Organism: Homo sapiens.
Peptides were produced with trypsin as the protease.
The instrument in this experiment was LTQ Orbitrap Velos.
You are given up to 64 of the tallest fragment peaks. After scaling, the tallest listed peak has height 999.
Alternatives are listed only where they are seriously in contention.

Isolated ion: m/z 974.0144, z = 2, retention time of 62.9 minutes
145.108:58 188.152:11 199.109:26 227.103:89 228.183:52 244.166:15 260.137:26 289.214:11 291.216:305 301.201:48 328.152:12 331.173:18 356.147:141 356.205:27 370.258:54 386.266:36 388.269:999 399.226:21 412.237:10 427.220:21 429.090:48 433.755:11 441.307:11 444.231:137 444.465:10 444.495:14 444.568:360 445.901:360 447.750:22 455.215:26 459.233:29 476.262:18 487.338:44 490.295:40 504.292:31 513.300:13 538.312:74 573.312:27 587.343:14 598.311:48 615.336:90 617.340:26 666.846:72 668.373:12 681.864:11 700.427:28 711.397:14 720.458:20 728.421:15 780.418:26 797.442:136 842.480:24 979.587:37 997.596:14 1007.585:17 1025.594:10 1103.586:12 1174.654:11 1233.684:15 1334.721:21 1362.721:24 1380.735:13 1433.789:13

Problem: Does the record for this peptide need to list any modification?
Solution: Yes. The peptide carries the following: an iTRAQ 4-plex tag on the N-terminus, phosphorylation on S6 and an iTRAQ 4-plex tag on K14.

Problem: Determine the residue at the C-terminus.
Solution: Residue: lysine (K).

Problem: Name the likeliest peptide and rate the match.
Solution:
  (+144.10)-DAQRLS(+79.97)PIPEEVPK(+144.10), probability 99%

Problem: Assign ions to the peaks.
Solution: intact tag = 145.11, internal PE-CO = 199.11, internal PE = 227.10, b1 = 260.14, y1 = 291.22, b2 = 331.17, internal PEE = 356.15, internal AQR = 356.21, y2-H2O = 370.26, y2 = 388.27, b7-H3PO4++ = 447.75, internal PEEV = 455.22, b3 = 459.23, y3 = 487.34, b8-H3PO4++ = 504.29, a4 = 587.34, b4-NH3 = 598.31, b4 = 615.34, b10-H3PO4++ = 617.34, b11-H3PO4++ = 681.86, a5 = 700.43, b5-NH3 = 711.40, b5 = 728.42, b6-H3PO4 = 797.44, y6 = 842.48, b8-H3PO4 = 1007.59, b10-H3PO4 = 1233.68, b11-H3PO4 = 1362.72